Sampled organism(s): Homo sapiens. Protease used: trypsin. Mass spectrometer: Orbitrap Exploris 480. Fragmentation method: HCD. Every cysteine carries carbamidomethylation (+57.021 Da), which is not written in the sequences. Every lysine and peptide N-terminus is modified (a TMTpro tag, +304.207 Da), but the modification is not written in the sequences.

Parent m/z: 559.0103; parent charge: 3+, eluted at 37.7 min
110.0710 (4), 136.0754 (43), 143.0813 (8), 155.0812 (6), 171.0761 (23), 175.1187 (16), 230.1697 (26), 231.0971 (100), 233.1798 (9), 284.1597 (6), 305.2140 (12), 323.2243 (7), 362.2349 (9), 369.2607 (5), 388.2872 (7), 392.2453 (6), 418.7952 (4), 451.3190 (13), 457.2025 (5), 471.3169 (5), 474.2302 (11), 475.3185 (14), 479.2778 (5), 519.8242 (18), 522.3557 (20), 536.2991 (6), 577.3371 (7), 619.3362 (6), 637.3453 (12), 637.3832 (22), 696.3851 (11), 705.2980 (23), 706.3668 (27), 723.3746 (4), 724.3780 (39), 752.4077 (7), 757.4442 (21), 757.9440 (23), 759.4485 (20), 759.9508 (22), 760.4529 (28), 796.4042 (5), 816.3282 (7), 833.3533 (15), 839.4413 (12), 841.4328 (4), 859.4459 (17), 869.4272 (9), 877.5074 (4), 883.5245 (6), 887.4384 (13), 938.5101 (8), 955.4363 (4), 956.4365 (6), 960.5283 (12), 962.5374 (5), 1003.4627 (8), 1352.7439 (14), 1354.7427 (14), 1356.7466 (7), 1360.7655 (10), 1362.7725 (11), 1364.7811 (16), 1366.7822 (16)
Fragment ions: 451.3190 = y1 +K; 522.3557 = y2 +A; 637.3832 = y3 +D; 752.4077 = y4 +N[Deamidated]; 839.4413 = y5 +S; 938.5101 = y6 +V; 369.2607 = b1++ +K; 418.7952 = b2++ +V; 519.8242 = b4++ +SN[Deamidated]; 577.3371 = b5++ +D; 305.2140 = tag ion
What it could be: {"KVSN[Deamidated]DAK": "strong"}
Modifications: deamidation on N4 | Precursor error: -2.6 ppm | Intensity explained: 14% | Bond coverage: 6 of 6 | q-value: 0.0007 | From protein: Protein disulfide-isomerase A4 (PDIA4, P13667)